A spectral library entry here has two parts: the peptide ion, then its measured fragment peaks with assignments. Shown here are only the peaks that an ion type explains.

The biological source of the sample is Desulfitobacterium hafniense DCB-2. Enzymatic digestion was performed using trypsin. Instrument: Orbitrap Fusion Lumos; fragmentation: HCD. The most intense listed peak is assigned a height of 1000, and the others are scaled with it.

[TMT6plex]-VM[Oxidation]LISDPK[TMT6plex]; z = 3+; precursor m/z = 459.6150
m=175.072 h=19 = internal SD-28
m=201.124 h=16 = internal IS
m=203.067 h=22 = internal SD
m=230.171 h=341 = cleaved tag
m=237.169 h=229 = y2^2
m=301.245 h=98 = a1
m=329.240 h=401 = b1
m=376.278 h=421 = y1
m=412.278 h=165 = b2-64
m=473.331 h=1000 = y2
m=476.277 h=682 = b2
m=525.363 h=109 = b3-64
m=561.366 h=261 = a3
m=588.359 h=29 = y3
m=589.362 h=347 = b3
m=638.447 h=29 = b4-64
m=675.391 h=82 = y4
m=702.445 h=23 = b4
m=840.508 h=33 = b6-64
P(correct): 99%

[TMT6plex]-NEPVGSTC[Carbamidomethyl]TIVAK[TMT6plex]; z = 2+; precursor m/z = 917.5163
m=133.044 h=40 = immonium C(cam)
m=169.134 h=95 = internal PV-28
m=197.129 h=38 = internal PV
m=230.171 h=1000 = cleaved tag
m=254.151 h=52 = internal PVG
m=262.087 h=49 = internal TC[Carbamidomethyl]
m=316.220 h=181 = a1
m=344.215 h=588 = b1
m=376.278 h=394 = y1
m=445.263 h=516 = a2
m=447.315 h=366 = y2
m=473.258 h=680 = b2
m=546.384 h=248 = y3
m=570.311 h=175 = b3
m=641.385 h=98 = a4
m=659.469 h=107 = y4
m=669.380 h=168 = b4
m=726.400 h=103 = b5
m=760.516 h=45 = y5
m=785.440 h=73 = a6
m=795.422 h=50 = b6-18
m=813.433 h=107 = b6
m=896.470 h=41 = b7-18
m=914.482 h=41 = b7
m=920.545 h=55 = y6
m=921.550 h=61 = y6 isotope
m=1021.594 h=43 = y7
m=1022.599 h=49 = y7 isotope
m=1074.509 h=47 = b8
m=1108.625 h=32 = y8
m=1147.561 h=64 = a9
m=1157.545 h=54 = b9-18
m=1158.547 h=65 = b9-18 isotope
m=1165.648 h=85 = y9
m=1166.651 h=120 = y9 isotope
m=1175.560 h=84 = b9
m=1288.640 h=51 = b10
m=1361.773 h=35 = y11
P(correct): 99%

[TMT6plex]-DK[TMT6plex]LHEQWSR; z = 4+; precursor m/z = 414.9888
m=101.072 h=36 = immonium Q
m=102.056 h=108 = immonium E
m=110.072 h=1000 = immonium H
m=158.093 h=104 = y1-17
m=159.093 h=228 = immonium W
m=175.120 h=275 = y1
m=230.172 h=430 = cleaved tag
m=245.126 h=113 = y2-17
m=262.153 h=217 = y2
m=345.200 h=182 = b1
m=351.734 h=483 = b2^2
m=408.276 h=540 = b3^2
m=431.206 h=51 = y3-17
m=448.233 h=266 = y3
m=476.806 h=193 = b4^2
m=541.328 h=60 = b5^2
m=558.282 h=45 = y4-18
m=559.266 h=201 = y4-17
m=576.293 h=163 = y4
m=687.326 h=54 = y5-18
m=702.460 h=43 = b2
m=705.336 h=153 = y5
m=842.396 h=44 = y6
P(correct): 99%

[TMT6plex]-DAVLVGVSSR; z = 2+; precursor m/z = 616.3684
m=112.087 h=71 = immonium R-17
m=147.077 h=52 = internal SS-28
m=157.098 h=55 = internal VG
m=158.093 h=293 = y1-17
m=171.113 h=56 = internal AV
m=175.072 h=56 = internal SS
m=175.120 h=485 = y1
m=185.166 h=65 = internal VL-28
m=213.160 h=65 = internal VL
m=230.171 h=386 = cleaved tag
m=244.130 h=53 = internal GVS
m=245.125 h=229 = y2-17
m=262.152 h=102 = y2
m=270.182 h=56 = internal LVG
m=284.199 h=57 = internal AVL
m=332.158 h=226 = y3-17
m=345.199 h=588 = b1
m=349.185 h=90 = y3
m=369.251 h=52 = internal VLVG
m=388.242 h=239 = a2
m=416.236 h=545 = b2
m=487.310 h=187 = a3
m=488.249 h=85 = y5-17
m=505.275 h=243 = y5
m=515.305 h=1000 = b3
m=600.395 h=75 = a4
m=604.344 h=176 = y6
m=607.361 h=257 = precursor-18^2
m=628.390 h=924 = b4
m=699.465 h=62 = a5
m=717.428 h=317 = y7
m=727.459 h=469 = b5
m=784.480 h=798 = b6
m=816.497 h=143 = y8
m=855.554 h=66 = a7
m=869.527 h=73 = y9-18
m=883.548 h=155 = b7
m=887.535 h=948 = y9
m=970.581 h=75 = b8
P(correct): 99%